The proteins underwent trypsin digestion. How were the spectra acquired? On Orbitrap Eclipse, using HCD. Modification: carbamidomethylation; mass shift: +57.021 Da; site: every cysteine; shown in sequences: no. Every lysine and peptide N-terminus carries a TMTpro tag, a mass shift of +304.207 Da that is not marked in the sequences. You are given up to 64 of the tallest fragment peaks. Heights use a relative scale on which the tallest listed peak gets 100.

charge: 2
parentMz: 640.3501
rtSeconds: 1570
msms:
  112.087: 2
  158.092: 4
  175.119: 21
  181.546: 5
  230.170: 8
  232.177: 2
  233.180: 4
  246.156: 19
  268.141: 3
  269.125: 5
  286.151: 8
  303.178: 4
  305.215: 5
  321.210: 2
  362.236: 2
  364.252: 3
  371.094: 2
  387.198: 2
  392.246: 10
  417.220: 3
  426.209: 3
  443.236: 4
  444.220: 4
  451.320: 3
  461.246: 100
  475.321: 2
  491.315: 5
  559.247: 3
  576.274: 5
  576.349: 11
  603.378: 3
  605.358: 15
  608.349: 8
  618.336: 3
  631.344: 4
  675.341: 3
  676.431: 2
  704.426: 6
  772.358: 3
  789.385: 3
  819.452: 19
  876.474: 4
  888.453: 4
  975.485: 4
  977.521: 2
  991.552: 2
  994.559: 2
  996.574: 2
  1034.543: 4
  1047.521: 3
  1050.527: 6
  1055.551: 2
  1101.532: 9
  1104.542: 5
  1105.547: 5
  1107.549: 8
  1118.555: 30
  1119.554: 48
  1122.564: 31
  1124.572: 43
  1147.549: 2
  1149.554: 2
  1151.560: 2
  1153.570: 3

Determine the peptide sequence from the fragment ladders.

The precursor at m/z 640.3501 with charge 2+ has a neutral mass of 1278.686 Da.

Here is the y series, read from the C-terminus and starting from water plus a proton (19.018):
y1 175.119: +156.101 = R
y2 303.178: +128.059 = Q
y4 461.246: +158.068 = tentatively A + S, or G + T, order unknown
y5 576.274: +115.028 = D
y6 675.341: +99.067 = V
y7 789.385: +114.044 = N
y8 888.453: +99.068 = V
From the final y ion to the whole peptide (MH+): 391.24 = S with the terminal +304.21

b ladder, read from the N-terminal end, beginning with a proton (1.007):
b1 392.246: +391.239 = S with the terminal +304.21
b2 491.315: +99.069 = V
b3 605.358: +114.043 = N
b4 704.426: +99.068 = V
b5 819.452: +115.026 = D
b6 876.474: +57.022 = G
b7 977.521: +101.047 = T
Taking water and the last b ion from MH+ leaves 284.16 = tentatively Q + R, order unknown

Peptide matched to the spectrum: SVNVDGTQR, computed mass 1278.685 Da.

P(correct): 0.99
Identified fragments: 112.087 = imm(R-17) | 158.092 = y1-17 | 175.119 = y1 | 286.151 = y2-17 | 303.178 = y2 | 305.215 = whole tag | 364.252 = a1 | 387.198 = y3-17 | 392.246 = b1 | 443.236 = y4-18 | 444.220 = y4-17 | 461.246 = y4 | 491.315 = b2 | 559.247 = y5-17 | 576.274 = y5 | 605.358 = b3 | 631.344 = p-18^2 | 675.341 = y6 | 676.431 = a4 | 704.426 = b4 | 772.358 = y7-17 | 789.385 = y7 | 819.452 = b5 | 876.474 = b6 | 888.453 = y8 | 977.521 = b7